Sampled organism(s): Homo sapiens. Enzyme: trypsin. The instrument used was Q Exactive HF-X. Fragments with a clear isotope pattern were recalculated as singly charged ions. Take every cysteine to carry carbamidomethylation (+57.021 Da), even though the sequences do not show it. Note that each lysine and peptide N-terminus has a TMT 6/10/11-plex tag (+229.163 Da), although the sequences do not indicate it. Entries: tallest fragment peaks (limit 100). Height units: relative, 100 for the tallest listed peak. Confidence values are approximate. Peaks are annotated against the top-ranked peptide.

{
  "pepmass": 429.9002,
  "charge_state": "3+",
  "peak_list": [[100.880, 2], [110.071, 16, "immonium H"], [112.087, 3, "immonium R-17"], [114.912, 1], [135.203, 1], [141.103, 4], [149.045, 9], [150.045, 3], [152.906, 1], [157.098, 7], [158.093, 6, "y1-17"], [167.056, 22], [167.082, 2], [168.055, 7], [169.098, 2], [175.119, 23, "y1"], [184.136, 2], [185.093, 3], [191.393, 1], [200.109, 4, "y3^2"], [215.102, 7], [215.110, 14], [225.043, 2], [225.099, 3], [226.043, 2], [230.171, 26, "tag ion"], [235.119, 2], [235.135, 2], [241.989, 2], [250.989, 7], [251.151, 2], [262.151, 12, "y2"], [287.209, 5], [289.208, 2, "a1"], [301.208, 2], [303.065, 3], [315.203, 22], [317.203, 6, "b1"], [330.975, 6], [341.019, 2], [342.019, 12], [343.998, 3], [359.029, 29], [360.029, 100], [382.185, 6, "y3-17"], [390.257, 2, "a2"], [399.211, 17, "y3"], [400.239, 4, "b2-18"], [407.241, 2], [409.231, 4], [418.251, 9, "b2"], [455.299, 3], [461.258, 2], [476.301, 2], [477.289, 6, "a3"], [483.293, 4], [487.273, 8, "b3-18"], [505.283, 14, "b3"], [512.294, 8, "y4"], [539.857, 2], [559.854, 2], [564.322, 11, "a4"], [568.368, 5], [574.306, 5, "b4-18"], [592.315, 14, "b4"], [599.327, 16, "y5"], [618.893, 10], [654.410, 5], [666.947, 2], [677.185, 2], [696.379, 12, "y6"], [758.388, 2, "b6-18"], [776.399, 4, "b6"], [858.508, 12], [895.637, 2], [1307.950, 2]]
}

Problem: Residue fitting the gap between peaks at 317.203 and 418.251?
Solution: Observed difference: 101.048. Matching residue: threonine (T). Residue mass: 101.048.

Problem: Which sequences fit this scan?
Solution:
1) STSSPSLHSR - 0.99

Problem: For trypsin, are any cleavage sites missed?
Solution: Missed cleavages: none.